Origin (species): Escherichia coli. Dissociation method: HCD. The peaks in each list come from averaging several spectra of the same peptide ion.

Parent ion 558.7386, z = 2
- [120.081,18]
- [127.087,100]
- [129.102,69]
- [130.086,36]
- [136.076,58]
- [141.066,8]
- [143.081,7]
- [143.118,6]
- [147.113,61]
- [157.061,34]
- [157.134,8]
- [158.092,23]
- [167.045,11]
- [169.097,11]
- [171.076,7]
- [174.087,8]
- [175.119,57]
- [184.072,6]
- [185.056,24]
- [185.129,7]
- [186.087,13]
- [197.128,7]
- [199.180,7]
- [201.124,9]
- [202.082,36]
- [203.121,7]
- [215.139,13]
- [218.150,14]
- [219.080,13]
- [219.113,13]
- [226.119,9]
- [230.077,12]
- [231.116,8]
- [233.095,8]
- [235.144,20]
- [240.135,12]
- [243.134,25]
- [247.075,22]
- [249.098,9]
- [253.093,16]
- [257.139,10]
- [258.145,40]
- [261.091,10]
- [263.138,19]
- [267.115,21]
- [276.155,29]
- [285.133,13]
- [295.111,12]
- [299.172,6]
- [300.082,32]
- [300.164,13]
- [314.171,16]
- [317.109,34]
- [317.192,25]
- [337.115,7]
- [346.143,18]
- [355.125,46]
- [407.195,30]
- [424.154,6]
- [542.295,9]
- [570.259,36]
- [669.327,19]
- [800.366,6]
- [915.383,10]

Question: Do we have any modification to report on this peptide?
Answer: No modifications to list.

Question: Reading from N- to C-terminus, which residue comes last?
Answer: Lysine, i.e. K.

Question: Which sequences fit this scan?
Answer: SNDMVYMEK - 99%

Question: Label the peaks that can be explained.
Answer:
| m/z | ion |
|---|---|
| 129.102 | y1-H2O |
| 147.113 | y1 |
| 136.076 | imm Y |
| 258.145 | y2-H2O |
| 130.086 | y1-NH3 |
| 570.259 | y4 |
| 202.082 | b2 |
| 317.109 | b3 |
| 300.082 | b3-NH3 |
| 407.195 | y3 |
| 276.155 | y2 |
| 185.056 | b2-NH3 |
| 669.327 | y5 |
| 346.143 | internal-DMV |
| 174.087 | a2 |
| 424.154 | internal-YME |
| 800.366 | y6 |
| 184.072 | b2-H2O |

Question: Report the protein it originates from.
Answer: Biotin carboxylase (accC, P24182), residues 194 to 202.

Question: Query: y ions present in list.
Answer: y1, y2, y3, y4, y5 and y6.